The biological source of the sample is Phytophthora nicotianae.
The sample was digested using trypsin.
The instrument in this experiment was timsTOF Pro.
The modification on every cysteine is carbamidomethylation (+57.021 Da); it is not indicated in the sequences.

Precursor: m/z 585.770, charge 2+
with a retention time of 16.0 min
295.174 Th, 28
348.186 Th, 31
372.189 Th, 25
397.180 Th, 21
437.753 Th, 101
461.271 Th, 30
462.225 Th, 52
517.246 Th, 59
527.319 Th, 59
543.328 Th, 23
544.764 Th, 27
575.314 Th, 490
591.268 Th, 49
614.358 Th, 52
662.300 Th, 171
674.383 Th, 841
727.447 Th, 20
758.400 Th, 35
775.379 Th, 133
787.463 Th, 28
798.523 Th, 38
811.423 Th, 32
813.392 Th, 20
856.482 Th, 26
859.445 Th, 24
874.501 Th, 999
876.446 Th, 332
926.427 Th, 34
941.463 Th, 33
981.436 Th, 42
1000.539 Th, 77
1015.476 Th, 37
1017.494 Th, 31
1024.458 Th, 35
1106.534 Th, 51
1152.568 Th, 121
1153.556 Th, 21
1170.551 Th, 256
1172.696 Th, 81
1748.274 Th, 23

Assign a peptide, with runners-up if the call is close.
{"M[Oxidation]FTIAEGEEK": "99%"}

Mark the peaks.
462.225 -> y4 | 591.268 -> y5 | 662.300 -> y6 | 775.379 -> y7 | 876.446 -> y8 | 1024.458 -> b9 | 1170.551 -> prec